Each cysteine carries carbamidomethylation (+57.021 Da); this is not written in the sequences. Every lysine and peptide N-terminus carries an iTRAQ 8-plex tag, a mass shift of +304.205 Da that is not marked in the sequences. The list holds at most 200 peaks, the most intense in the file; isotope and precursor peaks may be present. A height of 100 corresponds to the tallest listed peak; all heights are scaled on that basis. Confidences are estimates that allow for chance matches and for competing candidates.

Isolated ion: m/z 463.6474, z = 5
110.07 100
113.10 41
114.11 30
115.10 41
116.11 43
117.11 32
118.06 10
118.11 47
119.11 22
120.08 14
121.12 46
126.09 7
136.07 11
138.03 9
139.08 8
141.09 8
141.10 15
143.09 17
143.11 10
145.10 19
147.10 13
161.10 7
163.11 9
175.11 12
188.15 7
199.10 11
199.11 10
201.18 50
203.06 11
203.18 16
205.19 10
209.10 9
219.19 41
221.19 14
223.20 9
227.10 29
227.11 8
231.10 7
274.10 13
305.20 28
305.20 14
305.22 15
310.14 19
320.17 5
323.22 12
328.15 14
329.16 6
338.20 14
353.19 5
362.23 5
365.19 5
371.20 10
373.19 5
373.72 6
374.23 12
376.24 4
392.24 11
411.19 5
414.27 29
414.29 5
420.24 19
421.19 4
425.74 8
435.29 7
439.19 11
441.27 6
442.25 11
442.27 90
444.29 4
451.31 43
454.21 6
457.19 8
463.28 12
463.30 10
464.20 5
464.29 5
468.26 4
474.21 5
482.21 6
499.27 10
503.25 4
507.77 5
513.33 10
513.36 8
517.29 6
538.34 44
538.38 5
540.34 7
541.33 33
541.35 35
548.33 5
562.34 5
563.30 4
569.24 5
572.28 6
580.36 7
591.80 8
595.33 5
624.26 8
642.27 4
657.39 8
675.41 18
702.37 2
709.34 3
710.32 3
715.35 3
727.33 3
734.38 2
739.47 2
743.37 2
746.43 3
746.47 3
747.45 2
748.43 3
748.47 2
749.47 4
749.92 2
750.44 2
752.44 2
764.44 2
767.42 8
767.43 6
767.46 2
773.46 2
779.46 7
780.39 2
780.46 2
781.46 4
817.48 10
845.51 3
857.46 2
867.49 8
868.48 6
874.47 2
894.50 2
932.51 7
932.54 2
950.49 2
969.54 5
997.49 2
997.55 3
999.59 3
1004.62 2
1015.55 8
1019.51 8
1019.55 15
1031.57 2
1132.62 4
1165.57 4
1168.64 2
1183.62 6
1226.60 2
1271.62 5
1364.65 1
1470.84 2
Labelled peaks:
y1 451.31
y2 538.34
y3 675.41
y3^2+ 338.20
y4^2+ 373.72
y5 817.48
y6 932.51
y7 1019.55
y8 1132.62
y9^2+ 595.33
b1 442.27
b2 541.35
b4 767.43
b5 868.48
b6^2+ 499.27
b7^2+ 563.30
b8^2+ 591.80
y3-H2O 657.39
y11-NH3^2+ 715.35
b5-H2O^2+ 425.74
b8-NH3 1165.57
a1 414.27
int SDA 274.10
int PET-H2O 310.14
int PET 328.15
int PETE 457.19
int PETEQG 642.27
reporter 113.10
reporter 114.11
reporter 115.10
reporter 116.11
reporter 117.11
reporter 118.11
reporter 119.11
reporter 121.12
Candidate peptides:
#1 HVPETEQGLSDAAHSK, confident
Theoretical neutral mass: 2313.2174 Da; Precursor error: -7.3 ppm; Backbone bonds with an ion: 14 of 15; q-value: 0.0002; Stretches of unproven order: P3-E4

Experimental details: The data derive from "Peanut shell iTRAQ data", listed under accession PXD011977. The biological source of the sample is Arachis hypogaea. Sample details: run type: fraction series; material: shell; extract: high-pH reversed-phase peptide fraction; itraq channels: mixed treatment conditions. Protease used: trypsin. Instrument for these spectra: TripleTOF 5600.